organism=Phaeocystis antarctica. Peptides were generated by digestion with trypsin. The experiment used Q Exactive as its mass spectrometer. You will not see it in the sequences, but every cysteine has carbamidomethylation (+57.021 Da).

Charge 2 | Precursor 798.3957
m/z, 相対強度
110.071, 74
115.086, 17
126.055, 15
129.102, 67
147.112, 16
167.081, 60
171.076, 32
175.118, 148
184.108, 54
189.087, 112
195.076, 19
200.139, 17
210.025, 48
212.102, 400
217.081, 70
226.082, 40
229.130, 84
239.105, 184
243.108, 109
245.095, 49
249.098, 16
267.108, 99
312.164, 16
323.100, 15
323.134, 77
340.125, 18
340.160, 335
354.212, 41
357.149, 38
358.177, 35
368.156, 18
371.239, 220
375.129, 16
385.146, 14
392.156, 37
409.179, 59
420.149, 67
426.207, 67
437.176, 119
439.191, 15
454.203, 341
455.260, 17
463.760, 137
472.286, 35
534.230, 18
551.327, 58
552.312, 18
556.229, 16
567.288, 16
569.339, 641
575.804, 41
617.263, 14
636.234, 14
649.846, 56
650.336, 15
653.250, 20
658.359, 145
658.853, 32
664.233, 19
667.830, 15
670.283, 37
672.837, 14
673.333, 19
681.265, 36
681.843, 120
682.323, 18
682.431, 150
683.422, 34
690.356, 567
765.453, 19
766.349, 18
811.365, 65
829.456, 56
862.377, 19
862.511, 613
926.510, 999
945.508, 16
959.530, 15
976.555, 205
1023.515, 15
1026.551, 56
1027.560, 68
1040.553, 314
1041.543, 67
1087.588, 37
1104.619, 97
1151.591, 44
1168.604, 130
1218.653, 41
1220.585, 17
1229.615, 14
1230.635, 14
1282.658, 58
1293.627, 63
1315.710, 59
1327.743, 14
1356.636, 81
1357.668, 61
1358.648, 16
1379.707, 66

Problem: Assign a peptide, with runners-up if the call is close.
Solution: SEPNQNPM[+15.9949]LPTPVR, firm, 99%

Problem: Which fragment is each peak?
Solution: 175.118 (y1), 371.239 (y3), 472.286 (y4), 569.339 (y5), 829.456 (y7), 926.510 (y8), 463.760 (y8(2+)), 1040.553 (y9), 1168.604 (y10), 1282.658 (y11), 1379.707 (y12), 690.356 (y12(2+)), 217.081 (b2), 556.229 (b5), 670.283 (b6), 354.212 (y3-NH3), 455.260 (y4-NH3), 551.327 (y5-H2O), 552.312 (y5-NH3), 862.511 (y8-CH4SO), 976.555 (y9-CH4SO), 1104.619 (y10-CH4SO), 1151.591 (y10-NH3), 575.804 (y10-H2O(2+)), 1218.653 (y11-CH4SO), 1315.710 (y12-CH4SO), 658.359 (y12-CH4SO(2+)), 681.843 (y12-NH3(2+)), 653.250 (b6-NH3), 1357.668 (b13-CH4SO), 189.087 (a2), 184.108 (internal PN-CO), 212.102 (internal PN), 243.108 (internal NQ), 245.095 (internal PM[+15.9949]), 340.160 (internal PNQ), 357.149 (internal NQN), 358.177 (internal PM[+15.9949]L), 454.203 (internal PNQN)

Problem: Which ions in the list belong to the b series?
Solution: b2, b5 and b6.

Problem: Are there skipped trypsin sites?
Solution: Zero.

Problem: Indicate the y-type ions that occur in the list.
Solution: y1, y3, y4, y5, y7, y8, y9, y10, y11 and y12.